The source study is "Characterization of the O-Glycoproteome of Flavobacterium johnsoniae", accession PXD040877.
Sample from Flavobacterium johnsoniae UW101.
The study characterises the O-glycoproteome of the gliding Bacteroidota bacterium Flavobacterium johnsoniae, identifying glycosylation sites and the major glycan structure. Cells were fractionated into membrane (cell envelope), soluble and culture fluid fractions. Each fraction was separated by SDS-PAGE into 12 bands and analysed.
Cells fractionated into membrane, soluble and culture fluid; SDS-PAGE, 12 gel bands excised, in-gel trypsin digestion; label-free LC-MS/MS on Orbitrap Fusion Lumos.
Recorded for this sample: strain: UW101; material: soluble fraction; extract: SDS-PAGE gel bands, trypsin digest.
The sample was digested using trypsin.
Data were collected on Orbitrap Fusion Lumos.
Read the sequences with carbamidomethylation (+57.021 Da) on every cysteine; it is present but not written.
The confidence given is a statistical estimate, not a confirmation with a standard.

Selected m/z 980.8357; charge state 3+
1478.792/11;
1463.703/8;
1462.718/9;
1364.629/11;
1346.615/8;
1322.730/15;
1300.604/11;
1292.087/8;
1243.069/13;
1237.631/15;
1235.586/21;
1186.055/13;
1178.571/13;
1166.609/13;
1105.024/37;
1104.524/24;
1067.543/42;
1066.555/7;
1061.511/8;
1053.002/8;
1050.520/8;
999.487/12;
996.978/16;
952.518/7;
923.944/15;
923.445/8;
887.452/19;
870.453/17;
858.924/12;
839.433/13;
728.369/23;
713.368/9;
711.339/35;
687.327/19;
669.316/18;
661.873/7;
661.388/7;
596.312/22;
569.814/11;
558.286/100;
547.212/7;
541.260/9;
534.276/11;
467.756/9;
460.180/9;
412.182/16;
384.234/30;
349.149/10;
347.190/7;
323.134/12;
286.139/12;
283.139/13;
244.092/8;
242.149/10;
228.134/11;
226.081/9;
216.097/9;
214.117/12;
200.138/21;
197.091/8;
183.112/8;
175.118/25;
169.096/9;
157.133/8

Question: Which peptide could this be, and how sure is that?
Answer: NIRPDN[Deamidated]KIDVALQVQGYQSIEPNAEK
Match confidence: 95%
Lower-ranked matches: n/a

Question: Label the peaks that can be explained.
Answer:
| m/z | ion |
|---|---|
| 200.138 | a2 |
| 216.097 | internal QS |
| 228.134 | b2 |
| 242.149 | internal LQ |
| 283.139 | internal PNA |
| 286.139 | internal DVA |
| 347.190 | y3 |
| 349.149 | internal QGY |
| 384.234 | b3 |
| 412.182 | internal EPNA |
| 467.756 | b8-H2O²⁺ |
| 534.276 | b9²⁺ |
| 541.260 | y5-NH3 |
| 558.286 | y5 |
| 596.312 | b5 |
| 669.316 | y6-H2O |
| 687.327 | y6 |
| 711.339 | b6 |
| 839.433 | b7 |
| 952.518 | b8 |
| 1050.520 | b9-NH3 |
| 1067.543 | b9 |
| 1166.609 | b10 |
| 1178.571 | y10 |
| 1235.586 | y11 |
| 1346.615 | y12-NH3 |
| 1462.718 | y13 |
| 1478.792 | b13 |